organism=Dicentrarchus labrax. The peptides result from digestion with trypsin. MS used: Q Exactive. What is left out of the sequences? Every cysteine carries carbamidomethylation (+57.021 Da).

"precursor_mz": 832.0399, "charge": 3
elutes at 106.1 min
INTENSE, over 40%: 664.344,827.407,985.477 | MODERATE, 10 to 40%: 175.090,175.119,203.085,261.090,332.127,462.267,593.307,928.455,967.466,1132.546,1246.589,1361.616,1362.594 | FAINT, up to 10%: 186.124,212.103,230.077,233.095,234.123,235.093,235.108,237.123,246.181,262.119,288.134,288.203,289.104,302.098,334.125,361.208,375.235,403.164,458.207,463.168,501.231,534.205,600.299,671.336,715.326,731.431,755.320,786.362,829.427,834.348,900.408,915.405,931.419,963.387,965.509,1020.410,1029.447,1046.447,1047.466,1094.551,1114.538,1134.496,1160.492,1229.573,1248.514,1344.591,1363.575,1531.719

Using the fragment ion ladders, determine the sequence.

Precursor at m/z 832.0399 and 3+, hence neutral mass 2493.098 Da.

y ladder (C-terminus first), start = water + proton (19.018):
y1 175.119: +156.101 = R
y2 288.203: +113.084 = L/I
y3 375.235: +87.032 = S
y4 462.267: +87.032 = S
y5 593.307: +131.040 = M
y6 664.344: +71.037 = A
y7 827.407: +163.063 = Y
y8 928.455: +101.048 = T
y9 985.477: +57.022 = G
y10 1132.546: +147.069 = F
y11 1246.589: +114.043 = N
y12 1361.616: +115.027 = D
y14 1531.719: +170.103 = a gap, perhaps A + V, or G + L/I
Delta (MH+ - last y): 962.39 = a gap, left open

Beginning at a proton (1.007), read the b ions from the N-terminus:
b2 203.085: +202.078 = a gap, perhaps A + M, or D + S, or T + T
b3 334.125: +131.040 = M
b4 463.168: +129.043 = E
b5 534.205: +71.037 = A
b? 834.348: +300.143 = a gap, left open
b? 963.387: +129.039 = E
b? 1020.410: +57.023 = G
b? 1248.514: +228.104 = a gap, perhaps D + L/I, or E + V, or M + P, or N + N

b 1020.410 plus y 1361.616 differs from the neutral mass plus two protons by 113.09 = L/I

So far the sequence reads [gap 202.078]MEA[gap 300.143]EGLDNFGTYAMSSLR, with masses in place of the unread parts. L is written for L/I.

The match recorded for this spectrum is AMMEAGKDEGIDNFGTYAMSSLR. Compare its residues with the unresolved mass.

- AM: calculated 202.078, observed 202.078
- GKD: calculated 300.143, observed 300.143
Whole peptide: calculated 2493.097 Da, measured 2493.098.

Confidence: 99%
Peak annotations: a2+ (175.090), y1+ (175.119), int(GK) (186.124), b2+ (203.085), int(DN) (230.077), int(ME-CO) (233.095), int(NF-CO) (234.123), int(YA) (235.108), int(ME) (261.090), int(NF) (262.119), y2+ (288.203), int(DEG) (302.098), int(MEA) (332.127), b3+ (334.125), y3+ (375.235), y4+ (462.267), b4+ (463.168), b5+ (534.205), y5+ (593.307), y6+ (664.344), b14++ (755.320), y7+ (827.407), b8+ (834.348), y8+ (928.455), b9+ (963.387), y9-H2O+ (967.466), y9+ (985.477), b10+ (1020.410), y10-H2O+ (1114.538), y10+ (1132.546), b22++ (1160.492), y11+ (1246.589), b12+ (1248.514), y12-NH3+ (1344.591), y12+ (1361.616), y14+ (1531.719)